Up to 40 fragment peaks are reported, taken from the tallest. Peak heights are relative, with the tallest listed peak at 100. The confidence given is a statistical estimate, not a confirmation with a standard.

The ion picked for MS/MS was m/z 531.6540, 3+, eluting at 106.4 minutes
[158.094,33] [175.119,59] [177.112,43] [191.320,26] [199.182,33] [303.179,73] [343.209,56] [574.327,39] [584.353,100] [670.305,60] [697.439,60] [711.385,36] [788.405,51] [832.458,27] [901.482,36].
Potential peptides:
1. VNQLVQTLILQPAR | 90%
PTMs: none
Molecular formula: C71H125N21O20
Share of listed intensity explained: 42%
Cleavages seen: 4 of 13
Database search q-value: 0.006
Precursor neutral mass: 1591.940 Da
Annotated peaks: y1-NH3 (158.094), y1 (175.119), y3 (343.209), y5 (584.353), y6 (697.439)

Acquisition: The biological material was derived from Mus musculus. Digestion protease: trypsin. Precursors were fragmented using HCD; instrument: Orbitrap Exploris 480.